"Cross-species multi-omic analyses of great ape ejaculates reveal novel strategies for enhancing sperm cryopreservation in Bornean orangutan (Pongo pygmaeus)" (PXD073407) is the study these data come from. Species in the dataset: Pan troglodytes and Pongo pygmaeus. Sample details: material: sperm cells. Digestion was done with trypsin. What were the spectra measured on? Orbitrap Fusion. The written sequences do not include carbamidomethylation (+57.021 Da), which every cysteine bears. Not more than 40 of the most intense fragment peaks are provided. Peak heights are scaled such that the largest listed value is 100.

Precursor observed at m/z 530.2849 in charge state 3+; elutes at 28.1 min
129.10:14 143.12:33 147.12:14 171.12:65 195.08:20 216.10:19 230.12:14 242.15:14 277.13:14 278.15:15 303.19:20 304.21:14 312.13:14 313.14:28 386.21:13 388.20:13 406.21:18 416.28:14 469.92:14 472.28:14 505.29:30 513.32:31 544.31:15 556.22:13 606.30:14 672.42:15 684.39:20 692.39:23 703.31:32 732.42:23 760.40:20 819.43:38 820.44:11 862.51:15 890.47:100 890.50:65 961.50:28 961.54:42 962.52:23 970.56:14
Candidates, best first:
1. VASDRVAASNIVQMK: probable
Calculated monoisotopic mass: 1587.8403 Da | Error: -4.7 ppm | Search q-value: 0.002 | Protein match: Proteasome subunit beta (PSMB2, G2HHM9) | Organism: Pan troglodytes | Neutral mass: 1587.833 Da
Peak assignments: 129.10 is y(1)-H2O | 143.12 is a(2) | 147.12 is y(1) | 171.12 is b(2) | 278.15 is y(2) | 406.21 is y(3) | 505.29 is y(4) | 732.42 is y(6) | 819.43 is y(7) | 890.47 is y(8) | 961.50 is y(9)